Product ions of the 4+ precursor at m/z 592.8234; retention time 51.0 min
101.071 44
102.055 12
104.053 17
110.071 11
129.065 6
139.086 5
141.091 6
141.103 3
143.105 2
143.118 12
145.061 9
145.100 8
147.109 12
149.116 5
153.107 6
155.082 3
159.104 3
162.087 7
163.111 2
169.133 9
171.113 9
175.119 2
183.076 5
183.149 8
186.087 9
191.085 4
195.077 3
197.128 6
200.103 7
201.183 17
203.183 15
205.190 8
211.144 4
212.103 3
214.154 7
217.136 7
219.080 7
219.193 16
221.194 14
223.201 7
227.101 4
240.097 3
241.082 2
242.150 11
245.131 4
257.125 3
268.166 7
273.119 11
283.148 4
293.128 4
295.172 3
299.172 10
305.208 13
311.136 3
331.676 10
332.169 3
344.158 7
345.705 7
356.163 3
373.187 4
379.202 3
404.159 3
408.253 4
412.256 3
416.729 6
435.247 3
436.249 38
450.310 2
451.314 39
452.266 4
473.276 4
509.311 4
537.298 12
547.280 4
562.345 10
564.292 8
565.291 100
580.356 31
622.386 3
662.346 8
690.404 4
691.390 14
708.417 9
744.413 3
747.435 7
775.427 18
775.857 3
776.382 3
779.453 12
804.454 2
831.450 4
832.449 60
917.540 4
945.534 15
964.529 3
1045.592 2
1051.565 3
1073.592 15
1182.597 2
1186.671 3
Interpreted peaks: 451.314 (y1), 580.356 (y2), 708.417 (y3), 779.453 (y4), 964.529 (y6), 1051.565 (y7), 1182.597 (y8), 436.249 (b1), 565.291 (b2), 662.346 (b3), 775.427 (b4), 832.449 (b5), 945.534 (b6), 1073.592 (b7), 1186.671 (b8), 562.345 (y2-18), 690.404 (y3-18), 691.390 (y3-17), 345.705 (y3-18^2), 547.280 (b2-18), 408.253 (a1), 537.298 (a2), 747.435 (a4), 804.454 (a5), 917.540 (a6), 1045.592 (a7), 143.118 (internal LG-28), 145.061 (internal SG), 171.113 (internal LG), 183.149 (internal PL-28), 186.087 (internal GQ), 191.085 (internal MS-28), 200.103 (internal QA), 211.144 (internal PL), 214.154 (internal LQ-28), 217.136 (internal LM-28), 219.080 (internal MS), 227.101 (internal EP), 242.150 (internal LQ), 245.131 (internal LM), 257.125 (internal GQA), 273.119 (internal SGQ), 299.172 (internal GLQ), 373.187 (internal QLM), 404.159 (internal MSGQ), 622.386 (internal PLGLQL), 101.071 (Q immonium), 102.055 (E immonium), 104.053 (M immonium), 305.208 (intact tag)
Peptide call: [iTRAQ8plex]-MEPLGLQLMSGQAQEK[iTRAQ8plex]
P(correct): 0.99
Close rivals: none
Molecular formula: C88[13C]14H174N26[15N]2O31S2; Backbone bonds with an ion: 14 of 15; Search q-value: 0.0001; Taxon: Capra hircus; Order not shown by the fragments: G11-Q12

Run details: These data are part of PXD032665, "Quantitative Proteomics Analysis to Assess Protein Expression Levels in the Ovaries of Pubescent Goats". The sample material stems from Capra hircus. Sample conditions: strain: Anhui white goat; material: ovary; itraq mix: prepubertal and pubertal ovaries. The protein sample was treated with trypsin for digestion. The instrument used was Q Exactive HF.